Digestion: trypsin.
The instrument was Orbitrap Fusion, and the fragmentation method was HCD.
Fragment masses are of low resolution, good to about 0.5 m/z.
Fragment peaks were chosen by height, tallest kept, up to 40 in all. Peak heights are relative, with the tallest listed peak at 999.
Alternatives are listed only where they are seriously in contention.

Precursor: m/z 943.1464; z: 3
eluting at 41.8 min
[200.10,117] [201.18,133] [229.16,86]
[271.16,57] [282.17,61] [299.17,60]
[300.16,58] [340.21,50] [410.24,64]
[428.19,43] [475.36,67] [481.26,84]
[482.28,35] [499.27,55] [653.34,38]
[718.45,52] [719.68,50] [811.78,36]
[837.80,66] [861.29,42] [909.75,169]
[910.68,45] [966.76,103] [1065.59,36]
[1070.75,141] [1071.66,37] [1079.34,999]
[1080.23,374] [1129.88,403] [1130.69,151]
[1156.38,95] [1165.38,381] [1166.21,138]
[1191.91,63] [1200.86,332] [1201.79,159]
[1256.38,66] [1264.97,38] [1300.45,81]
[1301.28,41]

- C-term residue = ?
  The residue is lysine (K).

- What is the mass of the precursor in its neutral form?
  2826.417 Da; that is (m/z − 1.00728) times 3.

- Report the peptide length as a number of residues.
  26 residues in total.

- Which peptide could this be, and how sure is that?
  EVAQAATPQNPVNQGKETFVQDSQLK
Conf.: confident

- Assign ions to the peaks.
  y4 475.36, y6 718.45, y9 1065.59, y14 2+ 811.78, y16 2+ 909.75, y17 2+ 966.76, y19 2+ 1079.34, y20 2+ 1129.88, y21 2+ 1165.38, y22 2+ 1200.86, y23 2+ 1264.97, y24 2+ 1300.45, b2 229.16, b4 428.19, b5 499.27, y21-H2O 2+ 1156.38, b3-H2O 282.17, b4-H2O 410.24, b5-H2O 481.26, b7-H2O 653.34, a2 201.18

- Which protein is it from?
  G2 and S phase-expressed protein 1 (Gtse1, Q8R080), residues 101 to 126.

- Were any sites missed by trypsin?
  The sequence shows 1: after K16.